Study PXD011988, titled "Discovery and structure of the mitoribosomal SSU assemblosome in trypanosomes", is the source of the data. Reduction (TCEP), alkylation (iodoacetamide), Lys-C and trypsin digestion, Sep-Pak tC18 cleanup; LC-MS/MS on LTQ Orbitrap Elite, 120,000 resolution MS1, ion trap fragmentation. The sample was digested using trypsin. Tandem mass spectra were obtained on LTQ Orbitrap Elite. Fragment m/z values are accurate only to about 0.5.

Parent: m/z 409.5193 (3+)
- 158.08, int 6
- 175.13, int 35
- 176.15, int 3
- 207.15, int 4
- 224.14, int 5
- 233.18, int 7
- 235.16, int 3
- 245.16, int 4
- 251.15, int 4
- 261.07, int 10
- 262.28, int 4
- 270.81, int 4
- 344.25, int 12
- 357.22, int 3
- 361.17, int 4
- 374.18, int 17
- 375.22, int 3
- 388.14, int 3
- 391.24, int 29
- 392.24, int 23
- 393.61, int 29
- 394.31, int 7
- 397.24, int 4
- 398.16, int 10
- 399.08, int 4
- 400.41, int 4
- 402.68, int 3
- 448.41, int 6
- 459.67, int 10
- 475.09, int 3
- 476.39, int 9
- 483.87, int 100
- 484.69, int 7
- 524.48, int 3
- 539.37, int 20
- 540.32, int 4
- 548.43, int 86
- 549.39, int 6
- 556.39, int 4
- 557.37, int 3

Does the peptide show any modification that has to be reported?
No, there is none to report.

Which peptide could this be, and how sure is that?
{"MEAAHMFFSR": "confident"}

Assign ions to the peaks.
175.13 [y1] | 233.18 [a2] | 261.07 [b2] | 344.25 [y5^2] | 391.24 [y3-H2O] | 448.41 [y7^2] | 483.87 [y8^2] | 539.37 [y4-NH3 or y9-H2O^2] | 548.43 [y9^2] | 556.39 [y4]